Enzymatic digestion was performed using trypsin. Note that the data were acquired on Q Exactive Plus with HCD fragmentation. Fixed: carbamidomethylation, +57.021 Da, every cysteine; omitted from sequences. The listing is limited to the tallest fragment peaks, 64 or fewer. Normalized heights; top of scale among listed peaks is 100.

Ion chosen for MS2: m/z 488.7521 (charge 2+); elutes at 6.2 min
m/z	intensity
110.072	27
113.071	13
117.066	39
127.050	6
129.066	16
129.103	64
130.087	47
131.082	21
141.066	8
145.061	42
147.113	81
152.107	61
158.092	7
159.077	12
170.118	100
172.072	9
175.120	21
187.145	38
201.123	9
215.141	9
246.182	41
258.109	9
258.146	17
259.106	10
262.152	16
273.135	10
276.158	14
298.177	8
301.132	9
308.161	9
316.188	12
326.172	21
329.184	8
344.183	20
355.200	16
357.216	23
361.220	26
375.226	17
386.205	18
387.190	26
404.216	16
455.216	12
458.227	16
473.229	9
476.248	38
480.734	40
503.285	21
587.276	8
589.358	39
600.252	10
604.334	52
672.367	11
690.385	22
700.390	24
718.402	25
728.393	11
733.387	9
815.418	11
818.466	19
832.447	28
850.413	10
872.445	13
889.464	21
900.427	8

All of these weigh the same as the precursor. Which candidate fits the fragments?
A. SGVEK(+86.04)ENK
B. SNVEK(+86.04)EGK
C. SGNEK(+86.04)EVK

The answer is C, SGNEK(+86.04)EVK. Matched fragment ions of the b and y series: 6 for A, 3 for B and 9 for C.

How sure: fairly high
Ions assigned: 117.066 (a2); 127.050 (b2-H2O); 129.103 (y1-H2O); 130.087 (y1-NH3); 145.061 (b2); 147.113 (y1); 246.182 (y2); 259.106 (b3); 357.216 (y3-H2O); 375.226 (y3); 455.216 (internal EK(+86.04)E-H2O); 458.227 (internal NEK(+86.04)); 473.229 (internal EK(+86.04)E); 589.358 (y4); 700.390 (y5-H2O); 718.402 (y5); 815.418 (y6-NH3); 832.447 (y6); 872.445 (y7-NH3); 889.464 (y7)